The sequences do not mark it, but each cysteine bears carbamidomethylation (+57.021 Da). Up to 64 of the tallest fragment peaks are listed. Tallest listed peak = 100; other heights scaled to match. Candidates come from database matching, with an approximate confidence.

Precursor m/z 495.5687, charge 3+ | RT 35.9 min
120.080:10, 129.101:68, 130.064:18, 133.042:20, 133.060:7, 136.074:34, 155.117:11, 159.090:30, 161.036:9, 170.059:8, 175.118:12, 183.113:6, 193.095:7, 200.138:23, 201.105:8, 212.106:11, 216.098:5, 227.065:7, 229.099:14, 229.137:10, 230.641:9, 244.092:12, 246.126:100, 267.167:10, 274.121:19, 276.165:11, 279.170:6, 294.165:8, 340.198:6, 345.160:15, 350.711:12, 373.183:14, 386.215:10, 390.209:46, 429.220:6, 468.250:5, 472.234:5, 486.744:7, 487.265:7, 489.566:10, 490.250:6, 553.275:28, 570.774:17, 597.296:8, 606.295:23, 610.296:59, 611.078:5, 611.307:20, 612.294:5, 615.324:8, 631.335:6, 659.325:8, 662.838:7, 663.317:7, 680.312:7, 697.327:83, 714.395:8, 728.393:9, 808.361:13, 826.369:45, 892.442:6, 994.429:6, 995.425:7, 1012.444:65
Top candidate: CLAKWESGYNTR - 0.99
Modified residues: only the fixed ones
Calculated monoisotopic mass: 1483.6878 Da
Precursor error: -2.4 ppm
Share of listed intensity explained: 67%
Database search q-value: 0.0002
Source protein: Lysozyme C (LYZ, P61626)
Species: Homo sapiens
Stretches of unproven order: none
Fragment ions:
- 175.12: y1
- 276.17: y2
- 390.21: y3
- 553.28: y4
- 610.30: y5
- 697.33: y6
- 826.37: y7
- 1012.44: y8
- 570.77: y9^2
- 606.30: y10^2
- 662.84: y11^2
- 274.12: b2
- 345.16: b3
- 659.33: b5
- 373.18: y3-NH3
- 680.31: y6-NH3
- 808.36: y7-H2O
- 994.43: y8-H2O
- 995.43: y8-NH3
- 597.30: y10-H2O^2
- 133.04: a1
- 246.13: a2
- 631.34: a5
- 489.57: precursor-H2O^3
- 200.14: internal AK
- 216.10: internal NT
- 386.22: internal AKW
- 136.07: imm(Y)
- 159.09: imm(W)

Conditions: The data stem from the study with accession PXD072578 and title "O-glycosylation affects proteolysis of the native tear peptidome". The analysed material came from Homo sapiens. Tear proteins reduced (DTT) and alkylated (IAA), passed through 10 kDa filter; filtrate peptides desalted on Strata-X SPE; nanoLC on Ultimate3000 with Orbitrap Eclipse, HCD-product-dependent ETD/EThcD; Byonic search. Recorded for this sample: material: tear fluid; extract: endogenous peptides (10 kDa filtrate). These peptides were analyzed without prior protease digestion. Instrument: Orbitrap Eclipse, HCD.